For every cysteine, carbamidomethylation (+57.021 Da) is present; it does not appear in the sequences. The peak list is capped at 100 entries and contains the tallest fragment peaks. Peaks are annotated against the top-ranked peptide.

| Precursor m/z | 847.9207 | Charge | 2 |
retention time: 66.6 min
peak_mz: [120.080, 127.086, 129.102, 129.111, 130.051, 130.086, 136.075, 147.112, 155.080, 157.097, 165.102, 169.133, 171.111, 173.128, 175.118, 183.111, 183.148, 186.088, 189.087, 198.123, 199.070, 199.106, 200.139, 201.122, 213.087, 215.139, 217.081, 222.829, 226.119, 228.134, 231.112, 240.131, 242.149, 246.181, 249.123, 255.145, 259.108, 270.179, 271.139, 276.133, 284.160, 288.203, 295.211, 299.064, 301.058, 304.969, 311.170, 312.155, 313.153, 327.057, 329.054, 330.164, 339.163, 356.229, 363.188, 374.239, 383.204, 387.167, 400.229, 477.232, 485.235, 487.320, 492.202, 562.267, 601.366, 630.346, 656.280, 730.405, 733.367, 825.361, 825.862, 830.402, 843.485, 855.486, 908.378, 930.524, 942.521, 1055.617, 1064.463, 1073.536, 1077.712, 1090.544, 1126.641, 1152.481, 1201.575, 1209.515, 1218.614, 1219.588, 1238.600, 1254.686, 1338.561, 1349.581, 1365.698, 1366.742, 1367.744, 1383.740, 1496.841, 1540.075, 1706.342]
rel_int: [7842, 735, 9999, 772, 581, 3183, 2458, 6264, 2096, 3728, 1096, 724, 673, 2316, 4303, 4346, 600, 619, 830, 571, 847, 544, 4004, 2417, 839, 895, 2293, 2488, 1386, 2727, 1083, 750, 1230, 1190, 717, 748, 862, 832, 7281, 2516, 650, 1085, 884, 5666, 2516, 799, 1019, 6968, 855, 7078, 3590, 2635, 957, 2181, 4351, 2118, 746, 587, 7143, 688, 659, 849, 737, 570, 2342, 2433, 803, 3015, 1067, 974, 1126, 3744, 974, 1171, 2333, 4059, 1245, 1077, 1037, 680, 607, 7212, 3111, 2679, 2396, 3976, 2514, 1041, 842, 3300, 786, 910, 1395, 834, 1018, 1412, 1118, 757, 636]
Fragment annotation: 147.112 (y1 +K) | 246.181 (y2 +V) | 374.239 (y3 +Q) | 487.320 (y4 +L) | 601.366 (y5 +N) | 730.405 (y6 +E) | 843.485 (y7 +I) | 930.524 (y8 +S) | 1090.544 (y9 +C) | 1218.614 (y10 +Q) | 1365.698 (y11 +F) | 201.122 (b2 +IS) | 330.164 (b3 +E) | 477.232 (b4 +F) | 129.102 (y1-H2O) | 130.086 (y1-NH3) | 356.229 (y3-H2O) | 1073.536 (y9-NH3) | 1201.575 (y10-NH3) | 183.111 (b2-H2O) | 312.155 (b3-H2O) | 173.128 (a2) | 485.235 (int ENLQ) | 120.080 (Imm-F)
Peptide candidates:
  ISEFQCSIENLQVK	0.99
Formula: C73H119N19O25S; Monoisotopic mass: 1693.8345 Da; Share of listed intensity explained: 37%; Protein match: Guanine nucleotide exchange factor VAV2 (Vav2, Q60992); Position in protein: 381-394; Species: Mus musculus; Residues the ladder does not order: I1-S2
Probably mixed in: AKLEQALSPEVLELR (2+), giving 175.118 (y1) | 200.139 (b2) | 288.203 (y2) | 855.486 (y7) | 942.521 (y8) | 1126.641 (y10) | 1383.740 (y12)

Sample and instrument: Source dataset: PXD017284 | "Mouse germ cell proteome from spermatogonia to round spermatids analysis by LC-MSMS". Species of origin: Mus musculus. Experimental condition: material: male germ cells; fraction: fraction 2. Enzymatic digestion was performed using trypsin. These are HCD spectra acquired on Q Exactive HF.